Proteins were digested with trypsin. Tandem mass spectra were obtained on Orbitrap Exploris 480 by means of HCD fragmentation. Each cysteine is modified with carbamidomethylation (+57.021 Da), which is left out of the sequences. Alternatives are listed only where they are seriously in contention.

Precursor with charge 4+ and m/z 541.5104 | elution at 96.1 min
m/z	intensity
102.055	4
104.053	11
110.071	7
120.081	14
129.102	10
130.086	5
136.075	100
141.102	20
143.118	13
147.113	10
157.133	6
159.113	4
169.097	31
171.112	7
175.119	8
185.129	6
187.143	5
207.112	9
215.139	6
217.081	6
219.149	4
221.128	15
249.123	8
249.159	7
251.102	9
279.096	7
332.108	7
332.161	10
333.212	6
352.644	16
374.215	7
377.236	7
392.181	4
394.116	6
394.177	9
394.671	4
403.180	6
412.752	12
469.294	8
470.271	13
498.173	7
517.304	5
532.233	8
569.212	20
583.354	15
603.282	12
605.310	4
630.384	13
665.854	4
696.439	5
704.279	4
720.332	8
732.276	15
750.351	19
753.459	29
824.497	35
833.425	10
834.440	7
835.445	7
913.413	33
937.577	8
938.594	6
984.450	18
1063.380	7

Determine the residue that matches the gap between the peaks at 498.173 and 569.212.
Subtraction gives 71.039, which matches the residue mass of alanine (A) (71.037).

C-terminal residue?
K (lysine).

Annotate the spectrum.
104.053: Imm-M
110.071: Imm-H
129.102: y1-H2O
130.086: y1-NH3
136.075: Imm-Y
143.118: internal GI-CO
147.113: y1
157.133: internal LA-CO
171.112: internal GI
185.129: internal LA
217.081: internal TD
251.102: internal DY-CO
279.096: internal DY
332.108: internal TDD
333.212: y3
377.236: y7^2+
392.181: internal DYL
412.752: y8^2+
469.294: y9^2+
470.271: y4
498.173: b4
569.212: b5
583.354: y5
665.854: y12^2+
696.439: y6
704.279: a6
732.276: b6
753.459: y7
824.497: y8
833.425: y15^2+
937.577: y9
1063.380: b9

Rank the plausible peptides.
MNHDAYTDDYLAGILHSVK
Match confidence: very high, 99%